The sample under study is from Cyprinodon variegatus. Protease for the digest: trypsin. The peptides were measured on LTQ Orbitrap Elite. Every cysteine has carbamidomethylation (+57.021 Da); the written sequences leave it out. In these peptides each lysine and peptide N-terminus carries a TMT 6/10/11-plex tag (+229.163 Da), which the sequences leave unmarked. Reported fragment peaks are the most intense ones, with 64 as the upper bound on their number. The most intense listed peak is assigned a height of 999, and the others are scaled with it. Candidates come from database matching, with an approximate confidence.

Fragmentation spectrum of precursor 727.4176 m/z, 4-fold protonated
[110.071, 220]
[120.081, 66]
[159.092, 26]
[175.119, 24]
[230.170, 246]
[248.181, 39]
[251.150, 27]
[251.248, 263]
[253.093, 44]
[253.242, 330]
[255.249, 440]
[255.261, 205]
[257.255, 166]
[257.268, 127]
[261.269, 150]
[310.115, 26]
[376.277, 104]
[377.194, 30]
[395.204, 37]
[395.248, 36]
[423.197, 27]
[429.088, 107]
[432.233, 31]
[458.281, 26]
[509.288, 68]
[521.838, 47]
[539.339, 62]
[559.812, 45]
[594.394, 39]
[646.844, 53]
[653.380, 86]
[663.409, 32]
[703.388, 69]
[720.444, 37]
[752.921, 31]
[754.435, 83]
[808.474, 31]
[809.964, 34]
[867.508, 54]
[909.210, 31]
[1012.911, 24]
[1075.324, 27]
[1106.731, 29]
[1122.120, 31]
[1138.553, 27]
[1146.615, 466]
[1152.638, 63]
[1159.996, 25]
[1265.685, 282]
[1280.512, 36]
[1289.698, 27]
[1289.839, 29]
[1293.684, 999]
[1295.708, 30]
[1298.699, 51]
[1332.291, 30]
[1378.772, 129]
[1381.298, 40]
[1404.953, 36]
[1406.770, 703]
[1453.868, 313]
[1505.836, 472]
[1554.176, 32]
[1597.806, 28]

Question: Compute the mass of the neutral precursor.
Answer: 2905.641 Da, from (m/z − 1.00728) × 4.

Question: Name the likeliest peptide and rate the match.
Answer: {"SDKNNEFIVIHNGIITNYK": "99%"}

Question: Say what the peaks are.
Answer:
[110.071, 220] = immonium H
[120.081, 66] = immonium F
[159.092, 26] = ?
[175.119, 24] = ?
[230.170, 246] = intact tag
[248.181, 39] = ?
[251.150, 27] = int(IH)
[251.248, 263] = ?
[253.093, 44] = ?
[253.242, 330] = ?
[255.249, 440] = ?
[255.261, 205] = ?
[257.255, 166] = ?
[257.268, 127] = ?
[261.269, 150] = ?
[310.115, 26] = ?
[376.277, 104] = y1
[377.194, 30] = ?
[395.204, 37] = ?
[395.248, 36] = b3^2
[423.197, 27] = ?
[429.088, 107] = ?
[432.233, 31] = b2
[458.281, 26] = ?
[509.288, 68] = b5^2
[521.838, 47] = ?
[539.339, 62] = y2
[559.812, 45] = ?
[594.394, 39] = ?
[646.844, 53] = ?
[653.380, 86] = y3
[663.409, 32] = ?
[703.388, 69] = ?
[720.444, 37] = ?
[752.921, 31] = ?
[754.435, 83] = y4
[808.474, 31] = ?
[809.964, 34] = b10^2
[867.508, 54] = y5
[909.210, 31] = ?
[1012.911, 24] = ?
[1075.324, 27] = ?
[1106.731, 29] = ?
[1122.120, 31] = ?
[1138.553, 27] = ?
[1146.615, 466] = b6
[1152.638, 63] = ?
[1159.996, 25] = ?
[1265.685, 282] = a7
[1280.512, 36] = ?
[1289.698, 27] = ?
[1289.839, 29] = ?
[1293.684, 999] = b7
[1295.708, 30] = y18^2
[1298.699, 51] = ?
[1332.291, 30] = ?
[1378.772, 129] = a8
[1381.298, 40] = ?
[1404.953, 36] = ?
[1406.770, 703] = b8
[1453.868, 313] = ?
[1505.836, 472] = b9
[1554.176, 32] = ?
[1597.806, 28] = ?

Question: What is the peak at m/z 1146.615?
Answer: m/z 1146.615 corresponds to b6, i.e. the first 6 residues (SDKNNE), charge 1+.

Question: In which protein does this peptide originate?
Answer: glutamine--fructose-6-phosphate transaminase (isomerizing) (A0A3Q2FRW6), residues 112 to 130.

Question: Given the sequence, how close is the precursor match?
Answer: From the calculated m/z, 727.4140, an error of +4.9 ppm follows.

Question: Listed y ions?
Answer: y1, y2, y3, y4, y5 and y18.